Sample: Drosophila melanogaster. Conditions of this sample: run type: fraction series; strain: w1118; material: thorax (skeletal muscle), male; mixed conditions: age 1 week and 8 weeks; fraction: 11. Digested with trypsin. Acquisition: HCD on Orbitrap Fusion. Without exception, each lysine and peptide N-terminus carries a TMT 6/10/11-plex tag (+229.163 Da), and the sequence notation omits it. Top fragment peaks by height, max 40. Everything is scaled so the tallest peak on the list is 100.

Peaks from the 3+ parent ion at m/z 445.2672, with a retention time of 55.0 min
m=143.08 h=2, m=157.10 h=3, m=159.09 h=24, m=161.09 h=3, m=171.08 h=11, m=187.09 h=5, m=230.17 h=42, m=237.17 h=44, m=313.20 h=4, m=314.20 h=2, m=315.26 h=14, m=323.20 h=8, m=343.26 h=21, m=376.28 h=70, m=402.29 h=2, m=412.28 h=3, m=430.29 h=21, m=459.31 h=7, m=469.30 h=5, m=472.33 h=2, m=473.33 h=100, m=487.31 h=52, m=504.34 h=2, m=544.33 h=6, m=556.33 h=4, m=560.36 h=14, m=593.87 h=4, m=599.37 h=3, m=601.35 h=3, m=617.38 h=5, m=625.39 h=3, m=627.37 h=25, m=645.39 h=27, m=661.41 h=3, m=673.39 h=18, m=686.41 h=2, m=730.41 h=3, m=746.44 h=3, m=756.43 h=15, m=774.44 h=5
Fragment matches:
m/z 159.09: immonium W
m/z 230.17: whole tag
m/z 237.17: y(2)++
m/z 315.26: a(1)
m/z 343.26: b(1)
m/z 376.28: y(1)
m/z 402.29: a(2)
m/z 412.28: b(2)-H2O
m/z 430.29: b(2)
m/z 459.31: a(3)
m/z 469.30: b(3)-H2O
m/z 473.33: y(2)
m/z 487.31: b(3)
m/z 560.36: y(3)
m/z 645.39: a(4)
m/z 661.41: y(4)
m/z 673.39: b(4)
m/z 746.44: a(5)
m/z 756.43: b(5)-H2O
m/z 774.44: b(5)
ID: ISGWTSPK (prob. 99%)
Molecular formula: C56[13C]8H102N12[15N]2O16 | Calculated monoisotopic mass: 1332.7807 Da | Precursor mass error: -0.7 ppm | Share of listed intensity explained: 83% | Precursor neutral mass: 1332.780 Da